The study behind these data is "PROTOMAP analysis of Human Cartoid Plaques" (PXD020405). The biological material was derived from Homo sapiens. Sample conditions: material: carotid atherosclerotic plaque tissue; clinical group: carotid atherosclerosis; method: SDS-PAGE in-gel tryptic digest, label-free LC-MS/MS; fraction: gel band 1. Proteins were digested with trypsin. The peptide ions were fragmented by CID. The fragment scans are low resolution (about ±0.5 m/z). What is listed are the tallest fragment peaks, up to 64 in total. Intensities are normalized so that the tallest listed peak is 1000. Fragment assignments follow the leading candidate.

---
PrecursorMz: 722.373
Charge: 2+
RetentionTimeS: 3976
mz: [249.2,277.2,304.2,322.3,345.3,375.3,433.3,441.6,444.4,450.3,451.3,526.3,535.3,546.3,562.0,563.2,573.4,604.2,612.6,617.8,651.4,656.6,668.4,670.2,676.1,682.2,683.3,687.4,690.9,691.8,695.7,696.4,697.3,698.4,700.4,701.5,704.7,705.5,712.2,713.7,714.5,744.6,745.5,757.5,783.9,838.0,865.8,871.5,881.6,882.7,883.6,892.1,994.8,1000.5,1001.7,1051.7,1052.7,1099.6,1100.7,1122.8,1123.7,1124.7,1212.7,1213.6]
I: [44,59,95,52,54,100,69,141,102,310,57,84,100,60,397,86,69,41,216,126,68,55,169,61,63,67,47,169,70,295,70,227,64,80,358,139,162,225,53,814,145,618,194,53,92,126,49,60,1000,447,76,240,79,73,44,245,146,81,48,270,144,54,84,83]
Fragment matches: 345.3 -> y3 +LGR; 444.4 -> y4 +V; 573.4 -> y5 +E; 687.4 -> y6 +N; 744.6 -> y7 +G; 881.6 -> y8 +H; 441.6 -> y8^2+; 994.8 -> y9 +I; 1051.7 -> y10 +G; 526.3 -> y10^2+; 1122.8 -> y11 +A; 562.0 -> y11^2+; 612.6 -> y12^2+ +T; 322.3 -> b2 +(+57.02)-YT; 450.3 -> b4 +AG; 700.4 -> b6 +IH; 757.5 -> b7 +G; 871.5 -> b8 +N; 1000.5 -> b9 +E; 1099.6 -> b10 +V; 1212.7 -> b11 +L; 304.2 -> b2-H2O; 375.3 -> b3-H2O; 433.3 -> b4-NH3; 713.7 -> precursor-H2O^2+; 451.3 -> b4 M+1; 701.5 -> b6 M+1; 745.5 -> y7 M+1; 882.7 -> y8 M+1; 1001.7 -> b9 M+1; 1052.7 -> y10 M+1; 1100.7 -> b10 M+1; 1123.7 -> y11 M+1
Top candidate: (+57.02)-YTAGIHGNEVLGR
Estimated probability: 85%
Runners-up: none close
Elemental formula: C62H98N20O20
Calculated monoisotopic mass: 1442.7266 Da
Backbone bonds with an ion: 11 of 12
Protein match: Adipocyte enhancer-binding protein 1 (AEBP1, Q8IUX7)
Precursor neutral mass: 1442.731 Da